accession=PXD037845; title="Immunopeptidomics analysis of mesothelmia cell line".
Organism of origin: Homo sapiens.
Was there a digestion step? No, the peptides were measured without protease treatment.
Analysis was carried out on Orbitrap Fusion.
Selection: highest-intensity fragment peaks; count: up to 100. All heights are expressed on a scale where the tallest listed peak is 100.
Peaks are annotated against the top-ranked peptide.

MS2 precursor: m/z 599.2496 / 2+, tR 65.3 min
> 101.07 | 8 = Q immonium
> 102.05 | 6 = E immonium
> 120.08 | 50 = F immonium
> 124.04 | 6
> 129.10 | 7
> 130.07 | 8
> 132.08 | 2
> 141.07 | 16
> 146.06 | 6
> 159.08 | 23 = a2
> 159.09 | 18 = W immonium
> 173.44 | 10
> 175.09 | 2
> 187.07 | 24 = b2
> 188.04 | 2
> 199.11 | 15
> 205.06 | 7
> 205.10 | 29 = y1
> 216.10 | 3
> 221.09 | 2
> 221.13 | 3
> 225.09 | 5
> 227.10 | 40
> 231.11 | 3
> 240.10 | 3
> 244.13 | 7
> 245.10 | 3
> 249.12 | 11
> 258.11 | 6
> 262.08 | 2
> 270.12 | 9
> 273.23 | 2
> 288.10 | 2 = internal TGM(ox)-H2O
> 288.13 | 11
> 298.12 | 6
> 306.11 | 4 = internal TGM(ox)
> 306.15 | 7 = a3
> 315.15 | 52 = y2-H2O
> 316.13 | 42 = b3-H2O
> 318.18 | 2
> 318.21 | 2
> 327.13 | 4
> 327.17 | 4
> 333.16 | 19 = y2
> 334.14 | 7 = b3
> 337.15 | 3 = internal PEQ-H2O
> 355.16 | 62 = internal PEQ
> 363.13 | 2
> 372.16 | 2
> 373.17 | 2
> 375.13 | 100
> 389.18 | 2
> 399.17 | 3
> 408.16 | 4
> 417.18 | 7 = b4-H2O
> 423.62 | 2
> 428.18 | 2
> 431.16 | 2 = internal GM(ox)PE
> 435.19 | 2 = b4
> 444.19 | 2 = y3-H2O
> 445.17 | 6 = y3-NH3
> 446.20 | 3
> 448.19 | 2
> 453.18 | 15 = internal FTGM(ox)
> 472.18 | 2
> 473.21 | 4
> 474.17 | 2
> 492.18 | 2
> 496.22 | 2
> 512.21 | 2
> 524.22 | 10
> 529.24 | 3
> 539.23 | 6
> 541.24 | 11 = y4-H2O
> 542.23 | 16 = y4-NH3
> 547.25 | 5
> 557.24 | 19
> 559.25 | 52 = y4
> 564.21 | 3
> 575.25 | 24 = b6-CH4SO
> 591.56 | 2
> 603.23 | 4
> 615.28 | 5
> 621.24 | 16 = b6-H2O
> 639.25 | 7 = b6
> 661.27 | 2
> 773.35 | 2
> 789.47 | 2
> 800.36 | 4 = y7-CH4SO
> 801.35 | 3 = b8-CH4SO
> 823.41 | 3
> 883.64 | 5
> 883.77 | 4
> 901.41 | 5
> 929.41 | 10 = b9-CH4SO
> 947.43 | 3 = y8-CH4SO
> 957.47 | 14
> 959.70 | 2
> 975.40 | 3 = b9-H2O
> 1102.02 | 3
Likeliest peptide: GEFTGM(ox)PEQW - 99%
Calculated monoisotopic mass: 1196.4808 Da
Error: +3.2 ppm
Bonds covered: 6 of 9
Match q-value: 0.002
Measured neutral mass: 1196.485 Da
Order not shown by the fragments: G1-E2, G5-M6, P7-E8